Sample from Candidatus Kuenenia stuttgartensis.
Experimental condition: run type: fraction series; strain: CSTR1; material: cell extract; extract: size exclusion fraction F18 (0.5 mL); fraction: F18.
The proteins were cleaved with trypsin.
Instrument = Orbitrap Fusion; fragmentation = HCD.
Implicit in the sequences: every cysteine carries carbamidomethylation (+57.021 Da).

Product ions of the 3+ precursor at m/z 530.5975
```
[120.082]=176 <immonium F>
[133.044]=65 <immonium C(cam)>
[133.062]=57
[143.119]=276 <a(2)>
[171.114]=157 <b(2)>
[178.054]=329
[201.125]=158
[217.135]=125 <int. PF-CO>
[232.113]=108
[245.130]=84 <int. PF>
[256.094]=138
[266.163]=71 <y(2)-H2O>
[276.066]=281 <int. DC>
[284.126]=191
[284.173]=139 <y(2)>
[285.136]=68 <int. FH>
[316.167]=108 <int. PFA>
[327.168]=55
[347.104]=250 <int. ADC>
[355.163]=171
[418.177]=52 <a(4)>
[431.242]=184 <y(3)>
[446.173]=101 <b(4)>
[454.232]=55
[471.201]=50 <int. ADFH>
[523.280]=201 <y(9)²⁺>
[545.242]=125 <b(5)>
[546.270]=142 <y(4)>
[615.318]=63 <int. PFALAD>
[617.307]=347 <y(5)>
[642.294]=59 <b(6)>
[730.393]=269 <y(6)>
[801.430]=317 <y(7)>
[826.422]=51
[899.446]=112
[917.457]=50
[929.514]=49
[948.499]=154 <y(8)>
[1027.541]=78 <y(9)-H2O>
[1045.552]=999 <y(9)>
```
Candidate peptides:
1. VADCVPFALADFHK [0.99]
Mods: only the fixed ones
Formula: C73H108N18O20S
Calculated mass: 1588.7708 Da
Error: -0.1 ppm
Bonds covered: 10 of 13
Source protein: 4Fe-4S ferredoxin (KsCSTR_40350, Q1Q7P0)
Specificity: one end was not made by the enzyme
Order not shown by the fragments: V1-A2, D3-C4, H13-K14